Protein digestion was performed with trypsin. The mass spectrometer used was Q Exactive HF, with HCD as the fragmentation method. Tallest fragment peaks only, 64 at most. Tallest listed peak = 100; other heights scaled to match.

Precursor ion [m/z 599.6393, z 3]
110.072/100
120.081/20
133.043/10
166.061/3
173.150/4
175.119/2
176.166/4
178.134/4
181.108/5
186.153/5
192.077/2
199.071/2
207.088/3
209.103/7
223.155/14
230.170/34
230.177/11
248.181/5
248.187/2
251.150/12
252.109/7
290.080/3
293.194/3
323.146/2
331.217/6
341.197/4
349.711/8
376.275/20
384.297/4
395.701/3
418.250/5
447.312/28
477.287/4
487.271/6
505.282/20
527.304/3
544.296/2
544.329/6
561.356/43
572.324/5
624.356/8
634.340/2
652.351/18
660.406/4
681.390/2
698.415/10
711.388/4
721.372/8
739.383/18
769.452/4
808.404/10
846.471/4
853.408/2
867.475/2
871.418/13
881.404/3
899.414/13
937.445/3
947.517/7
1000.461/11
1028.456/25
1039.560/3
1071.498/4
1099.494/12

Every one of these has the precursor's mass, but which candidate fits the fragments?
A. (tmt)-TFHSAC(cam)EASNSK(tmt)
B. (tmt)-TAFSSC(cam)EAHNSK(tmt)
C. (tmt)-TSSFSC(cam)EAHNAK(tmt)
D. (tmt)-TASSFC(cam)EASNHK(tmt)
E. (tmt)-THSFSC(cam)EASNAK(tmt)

Answer: C

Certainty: confident, 99%
Peak labels:
immonium H: 110.072
immonium F: 120.081
immonium C(cam): 133.043
AH-CO internal: 181.108
AH internal: 209.103
cleaved tag: 230.170
HN internal: 252.109
C(cam)E internal: 290.080
AHN internal: 323.146
b1: 331.217
y4-NH3(2+): 341.197
y4(2+): 349.711
y1: 376.275
b2: 418.250
y2: 447.312
a3: 477.287
b3-H2O: 487.271
b3: 505.282
y3-NH3: 544.329
y3: 561.356
a4: 624.356
b4-H2O: 634.340
b4: 652.351
y4-NH3: 681.390
y4: 698.415
a5: 711.388
b5-H2O: 721.372
b5: 739.383
y5: 769.452
a6: 871.418
b6-H2O: 881.404
b6: 899.414
a7: 1000.461
b7: 1028.456
a8: 1071.498
b8: 1099.494